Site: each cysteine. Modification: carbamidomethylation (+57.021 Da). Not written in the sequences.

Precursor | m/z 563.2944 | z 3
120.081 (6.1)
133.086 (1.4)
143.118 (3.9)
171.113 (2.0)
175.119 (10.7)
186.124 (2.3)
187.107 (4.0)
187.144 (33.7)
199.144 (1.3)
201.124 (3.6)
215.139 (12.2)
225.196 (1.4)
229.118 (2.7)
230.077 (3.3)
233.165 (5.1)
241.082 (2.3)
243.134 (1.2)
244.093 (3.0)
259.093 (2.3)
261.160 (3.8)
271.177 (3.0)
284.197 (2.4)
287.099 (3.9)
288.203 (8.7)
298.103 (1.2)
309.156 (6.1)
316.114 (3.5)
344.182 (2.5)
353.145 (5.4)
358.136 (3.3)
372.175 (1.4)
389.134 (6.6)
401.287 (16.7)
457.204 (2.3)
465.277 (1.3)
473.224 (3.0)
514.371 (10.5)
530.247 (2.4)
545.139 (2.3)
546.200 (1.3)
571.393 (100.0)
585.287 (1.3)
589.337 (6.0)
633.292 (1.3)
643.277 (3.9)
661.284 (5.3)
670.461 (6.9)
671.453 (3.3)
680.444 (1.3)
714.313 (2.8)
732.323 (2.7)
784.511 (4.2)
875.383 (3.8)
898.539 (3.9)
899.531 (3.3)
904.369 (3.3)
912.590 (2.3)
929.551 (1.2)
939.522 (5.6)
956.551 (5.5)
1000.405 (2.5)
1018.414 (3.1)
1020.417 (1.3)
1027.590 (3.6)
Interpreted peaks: 175.119 (y1), 288.203 (y2), 401.287 (y3), 514.371 (y4), 571.393 (y5), 670.461 (y6), 784.511 (y7), 899.531 (y8), 956.551 (y9), 1027.590 (y10), 215.139 (b2), 344.182 (b3), 473.224 (b4), 530.247 (b5), 661.284 (b6), 732.323 (b7), 904.369 (b9), 1018.414 (b10), 271.177 (y2-NH3), 939.522 (y9-NH3), 643.277 (b6-H2O), 714.313 (b7-H2O), 1000.405 (b10-H2O), 187.144 (a2), 633.292 (a6), 143.118 (int GL-CO), 171.113 (int GL), 230.077 (int DN), 241.082 (int EE-H2O), 243.134 (int LE), 244.093 (int AGD), 259.093 (int EE), 284.197 (int GLL), 287.099 (int GDN), 298.103 (int EEG-H2O), 316.114 (int EEG), 358.136 (int AGDN), 372.175 (int LEE)
Call: TLEEGMAGDNVGLLLR [99%]
Molecular formula: C71H122N20O25S
Calculated mass: 1686.8611 Da
Species: Synechocystis sp.
Neutral mass: 1686.861 Da
Residues the ladder does not order: T1-L2

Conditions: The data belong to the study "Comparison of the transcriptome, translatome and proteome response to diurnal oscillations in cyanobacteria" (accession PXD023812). organism=Synechocystis sp. PCC 6803 substr. GT-I. Bead-beating lysis in 8 M urea/TEAB, DTT/CAA reduction-alkylation, Lys-C then trypsin digestion, C18 Sep-Pak cleanup; nanoLC on 50 cm C18 column, 90 min gradient, Q Exactive HF data-dependent Top 8 acquisition. The proteins underwent trypsin digestion. Instrument: Q Exactive HF; fragmentation: HCD.